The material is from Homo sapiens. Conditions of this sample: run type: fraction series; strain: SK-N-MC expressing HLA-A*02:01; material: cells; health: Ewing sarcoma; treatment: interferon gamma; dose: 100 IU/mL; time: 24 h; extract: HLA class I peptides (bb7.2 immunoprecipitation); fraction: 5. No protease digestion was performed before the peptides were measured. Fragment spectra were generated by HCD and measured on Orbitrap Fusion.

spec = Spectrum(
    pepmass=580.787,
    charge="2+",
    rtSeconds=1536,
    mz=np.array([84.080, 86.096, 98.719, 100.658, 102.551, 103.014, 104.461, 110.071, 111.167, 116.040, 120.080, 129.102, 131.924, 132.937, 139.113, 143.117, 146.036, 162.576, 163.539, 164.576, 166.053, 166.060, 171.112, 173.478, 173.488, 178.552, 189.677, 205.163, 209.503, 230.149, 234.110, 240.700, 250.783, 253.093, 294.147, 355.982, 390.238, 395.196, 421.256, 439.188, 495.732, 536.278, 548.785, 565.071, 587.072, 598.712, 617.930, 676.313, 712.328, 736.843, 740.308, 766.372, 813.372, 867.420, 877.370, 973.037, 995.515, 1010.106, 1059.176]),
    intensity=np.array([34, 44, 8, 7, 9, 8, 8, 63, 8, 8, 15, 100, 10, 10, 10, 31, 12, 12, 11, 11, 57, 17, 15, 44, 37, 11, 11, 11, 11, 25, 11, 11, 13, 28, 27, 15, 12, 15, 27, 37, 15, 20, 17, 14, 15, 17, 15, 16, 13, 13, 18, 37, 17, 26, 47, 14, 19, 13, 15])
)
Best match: GIIHDTETKM(+15.99)
Conf.: firm
Next best: nothing close
Mods: oxidation on M10
Molecular formula: C48H81N13O18S
Monoisotopic mass: 1159.5543 Da
Explained intensity: 52%
Bonds covered: 7 of 9
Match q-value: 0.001
Fragment annotation: 84.080 [imm(K-NH3)], 86.096 [imm(L/I)], 110.071 [imm(H)], 143.117 [a2], 166.053 [y1], 171.112 [b2], 230.149 [y2-CH4SO], 253.093 [HD internal], 294.147 [y2], 395.196 [y3], 421.256 [b4], 439.188 [y7^2], 495.732 [y8^2], 536.278 [b5], 548.785 [prec-CH4SO^2], 676.313 [y6-CH4SO], 740.308 [y6], 766.372 [b7], 813.372 [y7-CH4SO], 867.420 [b8], 877.370 [y7], 995.515 [b9]